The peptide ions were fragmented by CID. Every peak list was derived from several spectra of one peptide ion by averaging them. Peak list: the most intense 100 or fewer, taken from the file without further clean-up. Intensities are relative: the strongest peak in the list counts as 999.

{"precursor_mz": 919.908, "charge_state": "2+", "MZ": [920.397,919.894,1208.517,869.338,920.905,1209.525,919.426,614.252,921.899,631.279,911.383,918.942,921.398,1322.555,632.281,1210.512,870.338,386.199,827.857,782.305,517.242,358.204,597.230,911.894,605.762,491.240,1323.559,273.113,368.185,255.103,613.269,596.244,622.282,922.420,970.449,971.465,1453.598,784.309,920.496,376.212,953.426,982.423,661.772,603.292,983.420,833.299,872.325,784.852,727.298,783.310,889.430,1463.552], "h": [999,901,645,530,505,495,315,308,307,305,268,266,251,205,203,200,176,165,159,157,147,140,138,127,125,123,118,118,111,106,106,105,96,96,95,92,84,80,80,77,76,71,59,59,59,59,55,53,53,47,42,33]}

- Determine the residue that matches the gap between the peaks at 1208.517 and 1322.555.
  A residue mass of 114.043, that of asparagine (N), matches the observed gap of 114.038.

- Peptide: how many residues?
  Number of residues: 17.

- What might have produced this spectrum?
  1. ANSIMNPELSC[Carbamidomethyl]MDATGK, probability 99%

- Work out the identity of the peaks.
  376.212 -> y4+; 491.240 -> y5+; 622.282 -> y6+; 782.305 -> y7+; 869.338 -> y8+; 982.423 -> y9+; 1208.517 -> y11+; 1322.555 -> y12+; 661.772 -> y12++; 1453.598 -> y13+; 727.298 -> y13++; 273.113 -> b3+; 386.199 -> b4+; 517.242 -> b5+; 631.279 -> b6+; 970.449 -> b9+; 1463.552 -> b13+; 358.204 -> y4-H2O+; 596.244 -> y11-NH3++; 255.103 -> b3-H2O+; 368.185 -> b4-H2O+; 613.269 -> b6-H2O+; 614.252 -> b6-NH3+; 953.426 -> b9-NH3+; 603.292 -> a6+; 911.383 -> prec-NH3++; 919.894 -> prec++; 632.281 -> b6+ isotope; 783.310 -> y7+ isotope; 870.338 -> y8+ isotope; 911.894 -> prec-NH3++ isotope; 920.397 -> prec++ isotope; 920.905 -> prec++ 2nd isotope; 921.398 -> prec++ 3rd isotope; 971.465 -> b9+ isotope; 983.420 -> y9+ isotope; 1209.525 -> y11+ isotope; 1210.512 -> y11+ 2nd isotope; 1323.559 -> y12+ isotope

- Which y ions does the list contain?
  y4, y5, y6, y7, y8, y9, y11, y12 and y13.

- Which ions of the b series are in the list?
  b3, b4, b5, b6, b9 and b13.

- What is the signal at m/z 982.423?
  The identity of the m/z 982.423 peak is y9+: the last 9 residues (LSCMDATGK), charge 1+.